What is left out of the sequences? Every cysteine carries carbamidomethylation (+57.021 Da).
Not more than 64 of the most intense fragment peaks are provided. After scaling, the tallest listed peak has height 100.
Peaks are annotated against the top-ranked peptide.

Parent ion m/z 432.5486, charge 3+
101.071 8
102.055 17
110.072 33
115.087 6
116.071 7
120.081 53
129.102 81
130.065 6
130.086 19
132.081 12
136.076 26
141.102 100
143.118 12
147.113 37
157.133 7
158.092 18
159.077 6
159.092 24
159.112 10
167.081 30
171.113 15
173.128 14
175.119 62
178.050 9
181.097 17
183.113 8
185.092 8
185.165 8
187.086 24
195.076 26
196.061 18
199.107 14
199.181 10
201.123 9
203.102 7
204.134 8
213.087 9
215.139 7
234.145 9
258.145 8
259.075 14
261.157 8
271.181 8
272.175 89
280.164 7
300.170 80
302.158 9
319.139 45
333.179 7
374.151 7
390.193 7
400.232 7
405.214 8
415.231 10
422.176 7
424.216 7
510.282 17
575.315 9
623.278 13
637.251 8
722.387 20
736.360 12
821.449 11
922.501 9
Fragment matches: a1 at 102.06, imm(F) at 120.08, y1-H2O at 129.10, y1-NH3 at 130.09, y1 at 147.11, y3-NH3²⁺ at 187.09, b2-CH4SO at 213.09, b2-H2O at 259.08, y2 at 261.16, y3 at 390.19, int(TVFG) at 405.21, y9²⁺ at 510.28, y5 at 575.32, y6 at 722.39, y7 at 821.45, y8 at 922.50
Putative IDs:
1. EM[Oxidation]PTVFGKENK 0.99
Chemical formula: C56H90N14O19S; Calculated mass: 1294.6227 Da; Share of listed intensity explained: 28%; From protein: EH domain-containing protein 2 (Ehd2, Q8BH64); Protein positions: 317-327; Protein's organism: Mus musculus

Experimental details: Sample species: Mus musculus. Conditions of this sample: genotype: wild type; material: lung; extract: integral membrane fraction (carbonate-extracted); time: adult. Protease for the digest: trypsin.